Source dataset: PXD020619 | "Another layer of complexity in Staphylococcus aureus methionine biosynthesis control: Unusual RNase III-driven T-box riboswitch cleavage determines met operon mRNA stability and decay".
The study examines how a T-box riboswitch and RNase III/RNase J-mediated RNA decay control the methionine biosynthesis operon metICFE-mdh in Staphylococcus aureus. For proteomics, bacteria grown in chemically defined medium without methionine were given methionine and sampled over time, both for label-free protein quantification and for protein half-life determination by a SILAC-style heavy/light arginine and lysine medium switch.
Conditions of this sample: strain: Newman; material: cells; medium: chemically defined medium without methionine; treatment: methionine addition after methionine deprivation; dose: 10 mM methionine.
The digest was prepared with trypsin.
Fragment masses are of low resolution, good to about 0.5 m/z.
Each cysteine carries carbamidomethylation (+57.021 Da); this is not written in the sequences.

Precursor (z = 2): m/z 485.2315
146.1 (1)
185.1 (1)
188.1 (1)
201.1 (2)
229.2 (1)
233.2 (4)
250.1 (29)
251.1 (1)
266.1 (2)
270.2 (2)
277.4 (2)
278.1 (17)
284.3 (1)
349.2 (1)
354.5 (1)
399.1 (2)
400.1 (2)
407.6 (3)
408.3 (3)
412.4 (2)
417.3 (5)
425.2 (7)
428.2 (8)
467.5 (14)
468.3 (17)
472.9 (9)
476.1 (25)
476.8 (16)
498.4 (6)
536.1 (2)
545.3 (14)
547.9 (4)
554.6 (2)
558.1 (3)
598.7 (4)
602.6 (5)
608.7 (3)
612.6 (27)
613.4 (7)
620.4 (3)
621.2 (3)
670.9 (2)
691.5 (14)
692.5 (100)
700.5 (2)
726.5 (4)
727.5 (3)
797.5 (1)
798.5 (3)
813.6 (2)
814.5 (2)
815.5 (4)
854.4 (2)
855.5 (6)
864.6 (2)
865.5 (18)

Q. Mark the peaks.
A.
* 250.1 = a(2)
* 270.2 = y(2)
* 278.1 = b(2)
* 408.3 = b(3)-NH3
* 417.3 = y(3)
* 425.2 = b(3)
* 428.2 = y(6)++
* 476.1 = prec-H2O++
* 545.3 = y(4)
* 692.5 = y(5)
* 700.5 = b(5)
* 798.5 = b(6)-NH3
* 815.5 = b(6)
* 855.5 = y(6)

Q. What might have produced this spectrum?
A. NYFQFDK(+8.01)
Match probability: 0.99

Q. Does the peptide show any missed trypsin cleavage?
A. No missed sites.

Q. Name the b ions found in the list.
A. b2, b3, b5 and b6.

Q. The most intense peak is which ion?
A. m/z 692.5 = y(5); the last 5 residues (FQFDK), charge 1+.